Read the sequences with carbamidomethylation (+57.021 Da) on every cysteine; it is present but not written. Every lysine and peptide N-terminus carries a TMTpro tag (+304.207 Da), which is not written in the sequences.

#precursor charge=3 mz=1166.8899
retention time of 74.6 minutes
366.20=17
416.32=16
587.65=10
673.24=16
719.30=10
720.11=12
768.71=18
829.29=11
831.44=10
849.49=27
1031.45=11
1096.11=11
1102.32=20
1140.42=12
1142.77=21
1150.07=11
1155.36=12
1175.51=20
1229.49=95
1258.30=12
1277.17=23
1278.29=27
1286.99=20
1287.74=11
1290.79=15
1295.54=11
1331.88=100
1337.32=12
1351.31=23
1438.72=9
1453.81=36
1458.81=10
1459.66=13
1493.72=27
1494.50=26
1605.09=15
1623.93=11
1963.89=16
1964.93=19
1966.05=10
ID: ALTTSAPSSAVSVVSSVDPTHASDTGGES(+79.97)PGSR, leaning or ALTTSAPSSAVSVVSSVDPTHASDT(+79.97)GGESPGSR, doubtful
The peaks do not settle the modification site.
Observed mass: 3497.648 Da
Fragment matches for the first candidate:
1229.49  b(23)²⁺
1493.72  b(29)-H3PO4²⁺
849.49  b(6)
1277.17  y(26)²⁺
1286.99  b(24)²⁺
1102.32  y(12)-H3PO4
1964.93  b(18)+i
1963.89  b(18)
416.32  y(4)
1290.79  b(11)
1337.32  b(25)²⁺ or y(13)
1150.07  b(21)²⁺
1031.45  y(11)-H3PO4 or b(19)²⁺
1096.11  y(22)-H2O²⁺
829.29  y(9)-H3PO4
831.44  b(6)-H2O
719.30  y(15)-H3PO4²⁺
1458.81  b(28)²⁺ or b(13)-H2O
1438.72  y(14)

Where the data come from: Species of origin: Mus musculus. The sample: strain: Collaborative Cross strains (mixed in multiplex); material: kidney; treatment: fasted 6 hours; extract: Fe-NTA phosphopeptide enrichment; multiplexed samples: male and female mice of 58 Collaborative Cross strains plus pooled reference. The proteins were cleaved with trypsin. Fragmentation was done with CID. MS2 resolution: low (0.5 m/z tolerance).